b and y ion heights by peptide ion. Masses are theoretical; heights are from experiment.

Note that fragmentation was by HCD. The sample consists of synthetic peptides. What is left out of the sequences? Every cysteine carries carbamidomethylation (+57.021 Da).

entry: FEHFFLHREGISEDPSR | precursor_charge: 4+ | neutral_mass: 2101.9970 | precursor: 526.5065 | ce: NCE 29
• 175.119 : 8 = y1
• 180.106 : 24 = y3²⁺
• 237.619 : 5 = y4²⁺
• 262.151 : 9 = y2
• 277.118 : 8 = b2
• 345.656 : 3 = y6²⁺
• 359.204 : 100 = y3
• 414.177 : 10 = b3
• 428.209 : 3 = y11³⁺
• 434.212 : 5 = b10³⁺
• 471.907 : 4 = b11³⁺
• 474.231 : 27 = y4
• 500.918 : 11 = b12³⁺
• 543.932 : 9 = b13³⁺
• 557.783 : 2 = b8²⁺
• 561.246 : 4 = b4
• 563.950 : 4 = y14³⁺
• 573.281 : 4 = y10²⁺
• 582.274 : 31 = b14³⁺
• 603.273 : 12 = y5
• 609.636 : 28 = y15³⁺
• 622.304 : 3 = b9²⁺
• 641.810 : 11 = y11²⁺
• 650.815 : 22 = b10²⁺
• 652.650 : 6 = y16³⁺
• 690.305 : 10 = y6
• 698.352 : 6 = y12²⁺
• 707.357 : 19 = b11²⁺
• 750.873 : 10 = b12²⁺
• 771.887 : 6 = y13²⁺
• 815.394 : 7 = b13²⁺
• 821.398 : 3 = b6
• 845.421 : 5 = y14²⁺
• 872.908 : 7 = b14²⁺
• 958.457 : 1 = b7

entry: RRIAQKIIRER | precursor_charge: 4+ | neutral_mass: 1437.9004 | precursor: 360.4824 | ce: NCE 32
• 157.108 : 21 = b2²⁺
• 175.119 : 100 = y1
• 287.177 : 29 = y4²⁺
• 289.528 : 14 = b7³⁺
• 304.162 : 29 = y2
• 313.198 : 21 = b5²⁺
• 343.719 : 43 = y5²⁺
• 377.246 : 100 = b6²⁺
• 379.256 : 14 = b9³⁺
• 407.767 : 57 = y6²⁺
• 428.274 : 57 = y10³⁺
• 471.796 : 36 = y7²⁺
• 497.331 : 14 = b4
• 507.314 : 50 = y8²⁺
• 563.856 : 21 = y9²⁺
• 573.347 : 7 = y4

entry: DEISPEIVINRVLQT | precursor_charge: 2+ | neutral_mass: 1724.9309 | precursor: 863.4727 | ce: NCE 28
• 120.066 : 2 = y1
• 245.077 : 89 = b2
• 248.124 : 32 = y2
• 358.161 : 56 = b3
• 361.208 : 12 = y3
• 445.193 : 54 = b4
• 460.277 : 2 = y4
• 542.246 : 3 = b5
• 616.378 : 11 = y5
• 633.838 : 4 = b11²⁺
• 641.380 : 63 = y11²⁺
• 671.288 : 10 = b6
• 683.372 : 3 = b12²⁺
• 684.896 : 10 = y12²⁺
• 730.421 : 33 = y6
• 739.914 : 2 = b13²⁺
• 741.438 : 2 = y13²⁺
• 784.372 : 13 = b7
• 803.944 : 5 = b14²⁺
• 843.505 : 51 = y7
• 883.441 : 10 = b8
• 942.573 : 65 = y8
• 996.525 : 3 = b9
• 1055.657 : 23 = y9
• 1184.700 : 10 = y10
• 1266.669 : 6 = b11
• 1281.753 : 100 = y11
• 1365.737 : 14 = b12
• 1368.785 : 34 = y12
• 1478.821 : 23 = b13
• 1481.869 : 3 = y13

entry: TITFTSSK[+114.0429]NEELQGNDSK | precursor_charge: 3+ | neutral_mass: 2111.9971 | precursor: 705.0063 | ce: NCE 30
• 147.113 : 13 = y1
• 175.090 : 1 = y3²⁺
• 215.139 : 100 = b2
• 234.145 : 50 = y2
• 316.187 : 31 = b3
• 349.172 : 18 = y3
• 381.193 : 3 = y7²⁺
• 463.215 : 12 = y4
• 520.236 : 100 = y5
• 648.295 : 60 = y6
• 688.326 : 13 = y11²⁺
• 731.842 : 18 = y12²⁺
• 761.379 : 62 = y7
• 775.358 : 26 = y13²⁺
• 825.882 : 46 = y14²⁺
• 890.421 : 47 = y8
• 899.416 : 17 = y15²⁺
• 949.940 : 46 = y16²⁺
• 1019.464 : 27 = y9
• 1133.507 : 42 = y10
• 1375.645 : 8 = y11
• 1462.677 : 9 = y12
• 1549.709 : 6 = y13
• 1650.757 : 3 = y14

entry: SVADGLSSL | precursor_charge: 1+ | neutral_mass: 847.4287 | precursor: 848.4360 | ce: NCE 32
• 132.102 : 12 = y1
• 187.108 : 93 = b2
• 219.134 : 43 = y2
• 258.145 : 100 = b3
• 306.166 : 48 = y3
• 373.172 : 88 = b4
• 419.250 : 6 = y4
• 430.193 : 60 = b5
• 476.271 : 4 = y5
• 543.277 : 24 = b6
• 591.298 : 6 = y6
• 630.309 : 10 = b7
• 662.336 : 10 = y7

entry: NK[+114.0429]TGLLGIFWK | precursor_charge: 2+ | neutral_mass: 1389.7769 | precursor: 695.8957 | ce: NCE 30
• 147.113 : 14 = y1
• 333.192 : 22 = y2
• 357.188 : 59 = b2
• 458.236 : 21 = b3
• 480.261 : 36 = y3
• 628.341 : 5 = b5
• 638.874 : 21 = y10²⁺
• 650.366 : 29 = y5
• 741.425 : 5 = b6
• 763.450 : 21 = y6
• 876.534 : 8 = y7
• 911.531 : 11 = b8
• 933.556 : 49 = y8
• 1034.603 : 100 = y9
• 1058.599 : 8 = b9

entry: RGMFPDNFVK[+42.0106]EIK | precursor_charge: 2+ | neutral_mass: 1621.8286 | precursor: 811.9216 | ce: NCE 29
• 147.113 : 48 = y1
• 260.197 : 59 = y2
• 345.170 : 2 = b3
• 389.239 : 18 = y3
• 409.684 : 2 = b7²⁺
• 483.219 : 13 = b8²⁺
• 492.239 : 23 = b4
• 532.753 : 7 = b9²⁺
• 559.345 : 35 = y4
• 617.805 : 40 = b10²⁺
• 658.413 : 7 = y5
• 682.327 : 28 = b11²⁺
• 704.318 : 45 = b6
• 818.361 : 21 = b7
• 919.525 : 27 = y7
• 965.430 : 41 = b8
• 1064.498 : 94 = b9
• 1131.604 : 12 = y9
• 1234.604 : 45 = b10
• 1278.673 : 3 = y10
• 1363.646 : 100 = b11
• 1476.730 : 33 = b12

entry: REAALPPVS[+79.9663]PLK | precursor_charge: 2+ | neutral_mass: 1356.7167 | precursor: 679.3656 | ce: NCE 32
• 147.113 : 27 = y1
• 260.197 : 7 = y2
• 286.151 : 2 = b2
• 319.685 : 12 = b6²⁺
• 357.250 : 34 = y3
• 368.211 : 2 = b7²⁺
• 428.225 : 11 = b4
• 501.275 : 17 = y9²⁺
• 524.248 : 4 = y4
• 541.309 : 100 = b5
• 638.362 : 14 = b6
• 735.415 : 3 = b7
• 817.422 : 26 = y7
• 834.483 : 26 = b8
• 1211.618 : 5 = b11

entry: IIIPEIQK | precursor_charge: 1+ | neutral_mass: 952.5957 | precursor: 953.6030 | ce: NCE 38
• 147.113 : 15 = y1
• 227.175 : 100 = b2
• 275.171 : 49 = y2
• 340.259 : 9 = b3
• 388.255 : 46 = y3
• 517.298 : 11 = y4
• 614.351 : 77 = y5
• 727.435 : 6 = y6

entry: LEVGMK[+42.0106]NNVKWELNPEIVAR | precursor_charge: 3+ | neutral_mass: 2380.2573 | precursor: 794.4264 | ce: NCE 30
• 175.119 : 5 = y1
• 243.134 : 100 = b2
• 246.156 : 5 = y2
• 342.202 : 5 = b3
• 342.706 : 22 = y6²⁺
• 345.224 : 10 = y3
• 399.224 : 5 = b4
• 458.309 : 9 = y4
• 587.351 : 4 = y5
• 671.353 : 5 = b11²⁺
• 677.878 : 9 = y11²⁺
• 684.404 : 84 = y6
• 784.433 : 5 = y13²⁺
• 798.447 : 33 = y7
• 814.413 : 2 = b7
• 841.455 : 10 = y14²⁺
• 911.531 : 23 = y8
• 926.507 : 13 = y15²⁺
• 992.028 : 5 = y16²⁺
• 1020.538 : 32 = y17²⁺
• 1027.524 : 5 = b9
• 1040.573 : 19 = y9
• 1070.073 : 21 = y18²⁺
• 1134.594 : 2 = y19²⁺
• 1226.653 : 20 = y10
• 1341.698 : 5 = b11
• 1354.748 : 12 = y11